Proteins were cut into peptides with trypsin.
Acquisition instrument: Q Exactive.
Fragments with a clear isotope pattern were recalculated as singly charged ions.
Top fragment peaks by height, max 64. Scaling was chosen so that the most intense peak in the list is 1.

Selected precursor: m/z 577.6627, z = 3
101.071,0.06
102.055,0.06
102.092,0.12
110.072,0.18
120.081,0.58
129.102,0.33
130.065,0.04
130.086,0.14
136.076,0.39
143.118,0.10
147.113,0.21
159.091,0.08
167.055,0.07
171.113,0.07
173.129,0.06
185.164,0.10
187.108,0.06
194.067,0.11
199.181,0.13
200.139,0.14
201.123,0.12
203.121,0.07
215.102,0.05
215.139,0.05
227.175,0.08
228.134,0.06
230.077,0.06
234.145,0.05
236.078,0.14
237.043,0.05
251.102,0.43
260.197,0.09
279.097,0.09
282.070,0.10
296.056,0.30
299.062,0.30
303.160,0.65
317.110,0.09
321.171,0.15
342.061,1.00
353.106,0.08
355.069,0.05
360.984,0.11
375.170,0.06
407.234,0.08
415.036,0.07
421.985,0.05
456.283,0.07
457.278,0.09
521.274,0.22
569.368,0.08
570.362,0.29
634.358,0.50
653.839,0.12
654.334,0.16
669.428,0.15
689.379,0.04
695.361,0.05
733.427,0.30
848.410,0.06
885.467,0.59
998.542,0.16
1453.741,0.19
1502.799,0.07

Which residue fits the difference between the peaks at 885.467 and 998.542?
Difference 113.075, in line with leucine or isoleucine (L/I) (residue mass 113.084).

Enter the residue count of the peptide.
Residues: 15.

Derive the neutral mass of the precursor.
Applying (m/z − 1.00728) × 3 yields 1729.966 Da.

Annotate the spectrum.
147.11 y1 | 260.20 y2 | 407.23 y3 | 521.27 y4 | 634.36 y5 | 733.43 y6 | 456.28 b4 | 569.37 b5 | 885.47 b8 | 998.54 b9 | 129.10 y1-H2O | 130.09 y1-NH3 | 457.28 y4-CH4SO | 570.36 y5-CH4SO | 669.43 y6-CH4SO | 317.11 internal-SND | 375.17 internal-INM(ox)

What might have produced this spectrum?
KLDVLSNDLVINM(ox)IK
Probability: 0.99

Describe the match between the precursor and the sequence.
Calculation gives m/z 577.6622, hence an error of +0.8 ppm.